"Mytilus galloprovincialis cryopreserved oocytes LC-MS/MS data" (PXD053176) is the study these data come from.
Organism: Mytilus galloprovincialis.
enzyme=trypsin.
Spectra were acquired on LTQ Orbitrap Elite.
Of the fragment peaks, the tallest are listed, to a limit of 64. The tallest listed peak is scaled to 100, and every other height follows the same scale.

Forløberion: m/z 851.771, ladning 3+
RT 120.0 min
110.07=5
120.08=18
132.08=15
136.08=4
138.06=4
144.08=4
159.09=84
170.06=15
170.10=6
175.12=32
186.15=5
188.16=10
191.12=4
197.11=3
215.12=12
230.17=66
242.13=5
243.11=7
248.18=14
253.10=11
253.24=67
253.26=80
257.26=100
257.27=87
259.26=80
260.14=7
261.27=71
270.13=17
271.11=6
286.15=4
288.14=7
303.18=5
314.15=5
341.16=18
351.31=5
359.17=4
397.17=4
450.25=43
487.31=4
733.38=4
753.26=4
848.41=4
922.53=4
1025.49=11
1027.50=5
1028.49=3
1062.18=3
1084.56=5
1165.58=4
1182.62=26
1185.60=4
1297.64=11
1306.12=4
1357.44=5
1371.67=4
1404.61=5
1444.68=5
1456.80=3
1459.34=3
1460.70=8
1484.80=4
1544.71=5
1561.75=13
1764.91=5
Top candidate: WTAFEK[TMT6plex]TYDMEK[TMT6plex]DFQR
ID confidence: 99%
Modifications: a TMT 6/10/11-plex tag on K6 and a TMT 6/10/11-plex tag on K12; Elemental formula: C111[13C]8H175N25[15N]2O33S; Calculated mass: 2552.2775 Da; Bond coverage: 10 of 15; Protein: Mitochondrial cytochrome c oxidase subunit VIc/VIIs domain-containing protein (MGAL_10B042912, A0A8B6G918); Location: 48-63; Measured neutral mass: 2552.291 Da
Interpreted peaks: {"y1": 175.12, "y2": 303.18, "y3": 450.25, "y5": 922.53, "y7": 1182.62, "y8": 1297.64, "y9": 1460.70, "y10": 1561.75, "b2": 288.14, "b3": 359.17, "b9": 1371.67, "y2-NH3": 286.15, "y7-NH3": 1165.58, "y10-NH3": 1544.71, "b2-H2O": 270.13, "b3-H2O": 341.16, "a2": 260.14, "internal DMEK[TMT6plex]": 733.38, "imm F": 120.08, "imm Y": 136.08, "imm W": 159.09, "intact tag": 230.17}